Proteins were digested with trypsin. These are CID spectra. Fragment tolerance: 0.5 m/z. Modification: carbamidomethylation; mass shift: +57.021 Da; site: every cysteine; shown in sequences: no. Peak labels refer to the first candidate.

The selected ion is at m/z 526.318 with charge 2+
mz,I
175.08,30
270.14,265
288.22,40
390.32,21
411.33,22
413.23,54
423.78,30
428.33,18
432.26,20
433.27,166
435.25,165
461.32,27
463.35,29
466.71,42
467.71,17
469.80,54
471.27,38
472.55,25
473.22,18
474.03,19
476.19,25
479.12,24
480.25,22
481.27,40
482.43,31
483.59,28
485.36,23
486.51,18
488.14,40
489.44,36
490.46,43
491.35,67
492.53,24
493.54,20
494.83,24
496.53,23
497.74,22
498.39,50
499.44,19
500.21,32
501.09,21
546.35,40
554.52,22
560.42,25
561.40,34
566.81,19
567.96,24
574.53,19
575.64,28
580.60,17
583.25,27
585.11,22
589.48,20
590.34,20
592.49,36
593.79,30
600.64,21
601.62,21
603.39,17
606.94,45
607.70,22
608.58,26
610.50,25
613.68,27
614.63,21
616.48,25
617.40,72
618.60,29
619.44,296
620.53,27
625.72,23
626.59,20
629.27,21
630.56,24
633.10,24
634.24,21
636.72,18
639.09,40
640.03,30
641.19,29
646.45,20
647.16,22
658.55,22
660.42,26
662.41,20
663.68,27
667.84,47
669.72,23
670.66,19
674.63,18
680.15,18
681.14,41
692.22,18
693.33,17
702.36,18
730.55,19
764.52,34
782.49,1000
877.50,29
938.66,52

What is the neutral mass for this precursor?
1050.621 Da, which is the difference m/z − 1.00728 multiplied by 2.

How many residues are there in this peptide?
It has 8 residues.

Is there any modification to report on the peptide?
Yep: formylation on K2.

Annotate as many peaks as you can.
175.08 is y1 +R | 288.22 is y2 +L | 435.25 is y3 +F | 619.44 is y5 +LA | 782.49 is y6 +Y | 938.66 is y7 +K(+27.99) | 270.14 is b2 +LK(+27.99) | 433.27 is b3 +Y | 546.35 is b4 +L | 617.40 is b5 +A | 877.50 is b7 +FL | 618.60 is b5 iso1 | 620.53 is y5 iso1

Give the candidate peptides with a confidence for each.
LK(+27.99)YLAFLR
P(correct): 90%

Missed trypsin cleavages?
No site was missed.

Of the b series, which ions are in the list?
b2, b3, b4, b5 and b7.

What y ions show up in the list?
y1, y2, y3, y5, y6 and y7.

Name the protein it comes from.
Large ribosomal subunit protein uL13 (Rpl13a, P19253, Mus musculus), residues 52 to 59; number of other genes with the same peptide: 4.